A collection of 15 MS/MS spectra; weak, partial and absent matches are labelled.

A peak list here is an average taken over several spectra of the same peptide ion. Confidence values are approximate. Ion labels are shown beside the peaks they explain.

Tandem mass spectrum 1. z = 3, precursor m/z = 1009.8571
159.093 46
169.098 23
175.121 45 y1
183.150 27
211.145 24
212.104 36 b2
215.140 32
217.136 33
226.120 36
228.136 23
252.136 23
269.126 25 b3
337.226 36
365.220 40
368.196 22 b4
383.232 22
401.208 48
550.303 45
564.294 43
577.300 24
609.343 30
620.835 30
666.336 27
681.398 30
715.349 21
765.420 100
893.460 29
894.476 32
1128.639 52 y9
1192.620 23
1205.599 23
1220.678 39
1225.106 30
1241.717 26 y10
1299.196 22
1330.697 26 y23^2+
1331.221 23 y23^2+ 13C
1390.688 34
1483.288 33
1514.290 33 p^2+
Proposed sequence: PNGVLVASGKHEDM(ox)YTAINELINKLER
ID confidence: about even, 60%
Also possible: anything else [about even, 40%]

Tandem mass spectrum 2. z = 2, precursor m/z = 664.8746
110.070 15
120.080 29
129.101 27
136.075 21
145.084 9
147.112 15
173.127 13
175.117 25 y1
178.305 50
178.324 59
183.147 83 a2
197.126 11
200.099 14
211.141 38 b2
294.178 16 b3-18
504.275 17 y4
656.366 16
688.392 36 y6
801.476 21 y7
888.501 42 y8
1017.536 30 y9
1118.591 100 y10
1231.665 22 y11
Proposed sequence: PLTESLALTIDR
ID confidence: almost certain, 99%
Also possible: n/a
Modifications: none
Backbone bonds with an ion: 8 of 11
Source protein: 2,3-bisphosphoglycerate-dependent phosphoglycerate mutase (gpmA, P62707)
Position in protein: 149-160
Protein's organism: Escherichia coli
Order taken from the database: A7-L8, T9-D11

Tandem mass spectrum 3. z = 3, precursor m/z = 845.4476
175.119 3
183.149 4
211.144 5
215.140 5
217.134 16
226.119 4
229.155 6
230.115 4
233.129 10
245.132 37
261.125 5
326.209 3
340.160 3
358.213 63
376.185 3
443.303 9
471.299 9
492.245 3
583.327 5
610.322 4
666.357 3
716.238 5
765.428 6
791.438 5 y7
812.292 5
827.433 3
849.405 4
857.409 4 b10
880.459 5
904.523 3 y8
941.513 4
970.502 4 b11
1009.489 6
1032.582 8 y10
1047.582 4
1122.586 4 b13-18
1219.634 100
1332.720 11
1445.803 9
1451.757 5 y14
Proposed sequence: QSGVGANATALIGFSQGAIMALESIK
ID confidence: about even, 60%
Also possible: anything else [about even, 40%]

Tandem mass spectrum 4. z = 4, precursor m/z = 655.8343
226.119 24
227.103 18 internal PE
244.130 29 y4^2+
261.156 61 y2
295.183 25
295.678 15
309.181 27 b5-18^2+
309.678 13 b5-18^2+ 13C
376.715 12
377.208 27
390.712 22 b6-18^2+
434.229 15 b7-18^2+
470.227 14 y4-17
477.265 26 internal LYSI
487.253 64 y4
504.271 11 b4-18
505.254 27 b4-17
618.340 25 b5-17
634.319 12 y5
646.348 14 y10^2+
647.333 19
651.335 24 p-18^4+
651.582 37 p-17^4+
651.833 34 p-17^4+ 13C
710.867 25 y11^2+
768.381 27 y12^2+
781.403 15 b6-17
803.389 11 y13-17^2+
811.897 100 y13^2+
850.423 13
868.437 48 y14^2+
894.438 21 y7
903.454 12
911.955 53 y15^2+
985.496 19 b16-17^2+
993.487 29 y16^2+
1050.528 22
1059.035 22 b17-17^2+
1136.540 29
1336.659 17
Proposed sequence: QKQHLYSISDEQLRPYFPENK
ID confidence: almost certain, 99%
Also possible: n/a
Modifications: none
Backbone bonds with an ion: 11 of 20
Source protein: Oligopeptidase A (prlC, P27298)
Position in protein: 341-361
Protein's organism: Escherichia coli
Order taken from the database: Q1-L5, Q12-R14, P15-Y16, P18-E19, N20-K21

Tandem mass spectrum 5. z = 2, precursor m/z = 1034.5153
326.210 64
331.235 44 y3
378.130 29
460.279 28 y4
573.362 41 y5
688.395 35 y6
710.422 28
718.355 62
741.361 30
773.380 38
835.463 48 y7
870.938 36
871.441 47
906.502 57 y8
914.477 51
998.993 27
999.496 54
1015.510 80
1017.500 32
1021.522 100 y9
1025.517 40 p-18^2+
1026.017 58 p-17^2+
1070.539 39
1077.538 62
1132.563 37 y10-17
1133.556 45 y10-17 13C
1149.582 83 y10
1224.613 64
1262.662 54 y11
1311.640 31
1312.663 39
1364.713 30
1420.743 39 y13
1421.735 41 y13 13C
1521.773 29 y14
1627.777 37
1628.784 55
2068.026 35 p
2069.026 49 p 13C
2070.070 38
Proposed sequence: PSFGGTTGTLQDAFDLEALK
ID confidence: almost certain, 99%
Also possible: n/a
Modifications: none
Backbone bonds with an ion: 11 of 19
Source protein: Aspartate-semialdehyde dehydrogenase (asd, P0A9Q9)
Position in protein: 45-64
Protein's organism: Escherichia coli
Order taken from the database: P1-T6, G8-T9, A18-K20

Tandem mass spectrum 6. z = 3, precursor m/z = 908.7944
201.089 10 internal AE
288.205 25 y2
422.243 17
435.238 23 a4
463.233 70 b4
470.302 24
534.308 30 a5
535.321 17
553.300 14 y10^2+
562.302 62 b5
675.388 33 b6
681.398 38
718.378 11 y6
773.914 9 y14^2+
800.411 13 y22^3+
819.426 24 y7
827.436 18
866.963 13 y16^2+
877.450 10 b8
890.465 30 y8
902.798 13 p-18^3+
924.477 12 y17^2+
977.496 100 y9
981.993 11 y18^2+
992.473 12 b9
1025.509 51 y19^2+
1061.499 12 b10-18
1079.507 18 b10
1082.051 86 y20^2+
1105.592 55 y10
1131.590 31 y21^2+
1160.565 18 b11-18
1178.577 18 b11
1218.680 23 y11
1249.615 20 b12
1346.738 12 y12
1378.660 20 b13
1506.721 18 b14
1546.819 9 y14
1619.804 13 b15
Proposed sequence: Q(pyro)LTHVLSDDSVAEQLKSATTAEELR
ID confidence: almost certain, 99%
Also possible: n/a
Modifications: cyclisation to pyroglutamate on Q1
Backbone bonds with an ion: 18 of 24
Source protein: Multiphosphoryl transfer protein (fruB, P69811)
Position in protein: 112-136
Protein's organism: Escherichia coli
Order taken from the database: Q1-T3, T20-E23, L24-R25

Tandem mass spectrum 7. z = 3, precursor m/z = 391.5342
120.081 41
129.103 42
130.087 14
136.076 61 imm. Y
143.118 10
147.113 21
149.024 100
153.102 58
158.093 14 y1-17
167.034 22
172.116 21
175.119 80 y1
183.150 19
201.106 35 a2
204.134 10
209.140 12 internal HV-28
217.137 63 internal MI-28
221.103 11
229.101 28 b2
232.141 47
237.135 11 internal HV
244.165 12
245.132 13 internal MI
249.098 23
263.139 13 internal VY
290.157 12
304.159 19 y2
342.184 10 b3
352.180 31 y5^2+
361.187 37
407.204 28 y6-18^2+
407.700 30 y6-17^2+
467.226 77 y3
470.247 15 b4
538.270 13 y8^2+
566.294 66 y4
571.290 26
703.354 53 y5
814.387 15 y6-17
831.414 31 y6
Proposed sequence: PMIQHVYER
ID confidence: almost certain, 99%
Also possible: n/a
Modifications: none
Backbone bonds with an ion: 8 of 8
Order taken from the database: none

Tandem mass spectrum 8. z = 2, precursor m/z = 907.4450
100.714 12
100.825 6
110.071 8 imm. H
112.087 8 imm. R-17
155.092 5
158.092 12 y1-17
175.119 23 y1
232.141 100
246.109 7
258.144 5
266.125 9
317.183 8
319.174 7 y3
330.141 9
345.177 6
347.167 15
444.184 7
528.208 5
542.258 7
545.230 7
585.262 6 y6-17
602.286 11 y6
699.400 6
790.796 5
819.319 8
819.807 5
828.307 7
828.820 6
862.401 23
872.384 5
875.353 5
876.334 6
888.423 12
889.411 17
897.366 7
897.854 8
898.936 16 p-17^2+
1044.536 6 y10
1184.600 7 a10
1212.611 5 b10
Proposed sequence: REAFHETELVPGEGSR
ID confidence: highly likely, 90%
Also possible: n/a
Modifications: none
Backbone bonds with an ion: 4 of 15
Source protein: Uncharacterized protein YodC (yodC, P64517)
Position in protein: 40-55
Protein's organism: Escherichia coli
Order taken from the database: R1-E6, T7-V10, P11-E13, G14-S15

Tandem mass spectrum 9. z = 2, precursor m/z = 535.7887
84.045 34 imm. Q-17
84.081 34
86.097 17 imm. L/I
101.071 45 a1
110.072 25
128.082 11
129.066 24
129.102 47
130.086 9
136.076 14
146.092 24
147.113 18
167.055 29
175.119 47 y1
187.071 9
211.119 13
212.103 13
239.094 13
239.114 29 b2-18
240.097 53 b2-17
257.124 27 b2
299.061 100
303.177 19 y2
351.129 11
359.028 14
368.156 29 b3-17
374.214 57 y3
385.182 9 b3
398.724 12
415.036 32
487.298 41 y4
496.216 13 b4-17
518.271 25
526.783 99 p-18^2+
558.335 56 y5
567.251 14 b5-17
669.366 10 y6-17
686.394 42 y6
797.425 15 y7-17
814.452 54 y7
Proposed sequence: QQQQALAQR
ID confidence: almost certain, 99%
Also possible: n/a
Modifications: none
Backbone bonds with an ion: 7 of 8
Source protein: Ferrochelatase (hemH, P23871)
Position in protein: 82-90
Protein's organism: Escherichia coli
Order taken from the database: none

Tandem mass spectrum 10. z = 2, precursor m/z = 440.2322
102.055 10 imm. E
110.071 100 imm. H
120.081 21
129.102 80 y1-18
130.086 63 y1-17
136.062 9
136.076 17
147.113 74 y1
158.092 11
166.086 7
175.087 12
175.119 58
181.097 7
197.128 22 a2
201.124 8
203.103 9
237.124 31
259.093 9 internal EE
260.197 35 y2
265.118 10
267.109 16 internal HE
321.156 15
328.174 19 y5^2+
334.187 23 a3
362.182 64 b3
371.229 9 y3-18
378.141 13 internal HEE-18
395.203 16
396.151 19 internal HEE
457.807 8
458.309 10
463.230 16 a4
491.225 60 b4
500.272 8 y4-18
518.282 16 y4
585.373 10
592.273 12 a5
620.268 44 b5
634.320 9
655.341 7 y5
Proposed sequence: Q(pyro)LHEELK
ID confidence: almost certain, 99%
Also possible: n/a
Modifications: cyclisation to pyroglutamate on Q1
Backbone bonds with an ion: 5 of 6
Source protein: Sulfate/thiosulfate import ATP-binding protein CysA (cysA, P16676)
Position in protein: 181-187
Protein's organism: Escherichia coli
Order taken from the database: Q1-L2

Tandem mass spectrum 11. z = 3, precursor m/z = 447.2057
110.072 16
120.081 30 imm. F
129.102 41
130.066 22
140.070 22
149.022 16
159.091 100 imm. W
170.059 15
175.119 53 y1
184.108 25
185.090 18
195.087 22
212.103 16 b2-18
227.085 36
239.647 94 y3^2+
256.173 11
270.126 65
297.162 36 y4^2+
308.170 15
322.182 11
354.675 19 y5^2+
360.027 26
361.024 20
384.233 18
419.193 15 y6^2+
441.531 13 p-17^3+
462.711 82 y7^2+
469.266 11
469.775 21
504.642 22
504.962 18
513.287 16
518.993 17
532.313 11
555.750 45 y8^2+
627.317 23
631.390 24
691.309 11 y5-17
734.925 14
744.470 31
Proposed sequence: QTWSEDDFRR
ID confidence: almost certain, 99%
Also possible: n/a
Modifications: none
Backbone bonds with an ion: 7 of 9
Source protein: Protein Syd (syd, P0A8U0)
Position in protein: 102-111
Protein's organism: Escherichia coli
Order taken from the database: Q1-T2, F8-R9

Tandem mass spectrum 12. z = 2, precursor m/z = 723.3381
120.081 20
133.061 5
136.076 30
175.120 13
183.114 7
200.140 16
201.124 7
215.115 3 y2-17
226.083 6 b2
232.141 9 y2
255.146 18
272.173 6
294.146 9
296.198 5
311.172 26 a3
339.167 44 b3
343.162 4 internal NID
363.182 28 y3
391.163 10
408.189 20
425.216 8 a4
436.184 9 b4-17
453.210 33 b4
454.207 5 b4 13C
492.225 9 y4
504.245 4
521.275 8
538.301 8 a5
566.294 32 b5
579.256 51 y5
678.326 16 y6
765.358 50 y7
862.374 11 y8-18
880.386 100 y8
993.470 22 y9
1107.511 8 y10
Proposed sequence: Q(pyro)NLNIDSVSEMRG
ID confidence: almost certain, 99%
Also possible: n/a
Modifications: cyclisation to pyroglutamate on Q1
Backbone bonds with an ion: 10 of 12
Source protein: NADH-quinone oxidoreductase subunit K (nuoK, P0AFE4)
Position in protein: 88-100
Protein's organism: Escherichia coli
Order taken from the database: Q1-N2, R12-G13

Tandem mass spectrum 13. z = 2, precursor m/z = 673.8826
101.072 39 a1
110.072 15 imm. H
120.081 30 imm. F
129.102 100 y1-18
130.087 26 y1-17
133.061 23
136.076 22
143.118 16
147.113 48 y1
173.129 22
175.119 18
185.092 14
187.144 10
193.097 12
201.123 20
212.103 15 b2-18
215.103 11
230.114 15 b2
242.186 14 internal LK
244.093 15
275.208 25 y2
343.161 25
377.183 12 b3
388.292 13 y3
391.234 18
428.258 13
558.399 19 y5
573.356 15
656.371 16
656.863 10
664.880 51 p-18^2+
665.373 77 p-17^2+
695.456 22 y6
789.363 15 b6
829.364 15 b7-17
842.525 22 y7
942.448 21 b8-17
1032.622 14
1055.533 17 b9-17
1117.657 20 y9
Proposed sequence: QTFQFHGILKK
ID confidence: almost certain, 99%
Also possible: n/a
Modifications: none
Backbone bonds with an ion: 8 of 10
Source protein: Sulfite reductase [NADPH] hemoprotein beta-component (cysI, P17846)
Position in protein: 118-128
Protein's organism: Escherichia coli
Order taken from the database: Q1-T2, G7-I8

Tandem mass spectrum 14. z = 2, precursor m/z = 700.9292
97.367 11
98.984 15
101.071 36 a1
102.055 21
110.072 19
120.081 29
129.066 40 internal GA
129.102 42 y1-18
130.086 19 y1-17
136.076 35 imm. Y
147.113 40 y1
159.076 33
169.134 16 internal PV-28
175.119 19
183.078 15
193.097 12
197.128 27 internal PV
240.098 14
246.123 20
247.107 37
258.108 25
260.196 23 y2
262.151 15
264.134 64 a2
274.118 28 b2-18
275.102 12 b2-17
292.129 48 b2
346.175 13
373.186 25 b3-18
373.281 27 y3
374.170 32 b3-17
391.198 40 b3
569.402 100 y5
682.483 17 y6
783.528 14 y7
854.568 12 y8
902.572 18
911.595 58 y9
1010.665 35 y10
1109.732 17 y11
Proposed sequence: QYVVGATLPVLLK
ID confidence: almost certain, 99%
Also possible: n/a
Modifications: none
Backbone bonds with an ion: 10 of 12
Source protein: Bacteriophage adsorption protein A (nfrA, P31600)
Position in protein: 316-328
Protein's organism: Escherichia coli
Order taken from the database: Q1-Y2, P9-V10

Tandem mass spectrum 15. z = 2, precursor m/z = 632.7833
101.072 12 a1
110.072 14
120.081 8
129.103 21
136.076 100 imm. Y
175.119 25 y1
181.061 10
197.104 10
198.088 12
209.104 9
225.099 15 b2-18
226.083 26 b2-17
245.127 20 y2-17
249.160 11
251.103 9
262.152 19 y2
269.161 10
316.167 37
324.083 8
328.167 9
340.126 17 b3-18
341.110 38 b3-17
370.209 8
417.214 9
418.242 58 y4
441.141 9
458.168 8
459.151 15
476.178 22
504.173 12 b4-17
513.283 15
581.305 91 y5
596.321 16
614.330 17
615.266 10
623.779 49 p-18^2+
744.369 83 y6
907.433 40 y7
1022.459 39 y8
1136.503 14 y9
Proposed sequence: QNDYYYGVSR
ID confidence: almost certain, 99%
Also possible: n/a
Modifications: none
Backbone bonds with an ion: 8 of 9
Order taken from the database: G7-V8

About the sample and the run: Taxon: Escherichia coli. Which fragmentation method? HCD.